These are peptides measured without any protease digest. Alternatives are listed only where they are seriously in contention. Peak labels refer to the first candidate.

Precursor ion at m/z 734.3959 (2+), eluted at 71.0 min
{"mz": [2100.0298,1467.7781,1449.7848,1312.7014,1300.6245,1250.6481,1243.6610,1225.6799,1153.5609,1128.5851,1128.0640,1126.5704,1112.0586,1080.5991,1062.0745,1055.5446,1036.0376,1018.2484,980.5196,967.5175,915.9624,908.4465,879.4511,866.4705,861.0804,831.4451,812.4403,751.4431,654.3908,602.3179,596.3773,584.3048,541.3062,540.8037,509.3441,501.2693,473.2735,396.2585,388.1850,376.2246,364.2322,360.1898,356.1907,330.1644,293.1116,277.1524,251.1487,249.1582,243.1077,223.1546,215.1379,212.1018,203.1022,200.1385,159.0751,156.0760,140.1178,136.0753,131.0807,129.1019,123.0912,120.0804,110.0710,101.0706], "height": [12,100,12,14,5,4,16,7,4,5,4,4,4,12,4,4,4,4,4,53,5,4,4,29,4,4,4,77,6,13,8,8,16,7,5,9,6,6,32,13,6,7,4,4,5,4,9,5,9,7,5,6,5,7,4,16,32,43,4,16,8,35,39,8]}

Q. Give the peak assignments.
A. 156.0760 = y1 | 243.1077 = y2 | 356.1907 = y3 | 541.3062 = y5 | 654.3908 = y6 | 751.4431 = y7 | 376.2246 = y7(2+) | 866.4705 = y8 | 967.5175 = y9 | 1080.5991 = y10 | 540.8037 = y10(2+) | 1243.6610 = y11 | 388.1850 = b3 | 501.2693 = b4 | 602.3179 = b5 | 1225.6799 = b11 | 1312.7014 = b12 | 584.3048 = b5-18 | 360.1898 = a3 | 473.2735 = a4 | 1467.7781 = p | 215.1379 = LT internal | 249.1582 = IY-28 internal | 277.1524 = IY internal | 330.1644 = LTD internal | 396.2585 = PLGK internal | 509.3441 = PLGKL internal | 596.3773 = PLGKLS internal | 101.0706 = Imm-Q | 110.0710 = Imm-H | 136.0753 = Imm-Y

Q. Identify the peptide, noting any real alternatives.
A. (pyro)-QIYLTDPLGKLSH
Match probability: 0.99